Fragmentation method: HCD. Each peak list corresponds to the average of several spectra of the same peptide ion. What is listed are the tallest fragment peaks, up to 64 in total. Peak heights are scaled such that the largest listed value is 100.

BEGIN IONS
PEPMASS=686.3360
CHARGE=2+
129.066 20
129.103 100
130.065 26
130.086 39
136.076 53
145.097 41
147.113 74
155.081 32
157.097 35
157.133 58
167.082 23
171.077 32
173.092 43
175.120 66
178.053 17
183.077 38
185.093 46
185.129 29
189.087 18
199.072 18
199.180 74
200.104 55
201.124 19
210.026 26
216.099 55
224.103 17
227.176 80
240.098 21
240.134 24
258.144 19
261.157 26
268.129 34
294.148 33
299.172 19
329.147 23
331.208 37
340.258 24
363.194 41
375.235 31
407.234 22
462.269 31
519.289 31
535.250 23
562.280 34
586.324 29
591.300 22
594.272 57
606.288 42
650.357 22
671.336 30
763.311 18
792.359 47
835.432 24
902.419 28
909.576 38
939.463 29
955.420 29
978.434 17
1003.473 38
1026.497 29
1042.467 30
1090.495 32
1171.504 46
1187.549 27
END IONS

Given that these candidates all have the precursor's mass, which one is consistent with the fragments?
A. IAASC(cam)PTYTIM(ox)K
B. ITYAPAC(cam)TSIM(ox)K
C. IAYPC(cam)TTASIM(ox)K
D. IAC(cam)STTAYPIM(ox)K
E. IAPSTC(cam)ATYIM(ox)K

The answer is E, IAPSTC(cam)ATYIM(ox)K. How many b and y ions does each candidate match? 7 for A, 3 for B, 6 for C, 6 for D and 10 for E.

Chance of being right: 0.99
Explained peaks:
ion	m/z
y(1)-18	129.103
y(1)-17	130.086
immonium Y	136.076
y(1)	147.113
a(2)	157.133
b(2)	185.129
y(2)	294.148
y(3)	407.234
y(10)-64^2+	562.280
y(10)^2+	594.272
y(5)	671.336
y(7)	902.419
y(8)-64	939.463
y(8)	1003.473
y(9)-64	1026.497
y(9)	1090.495
y(10)	1187.549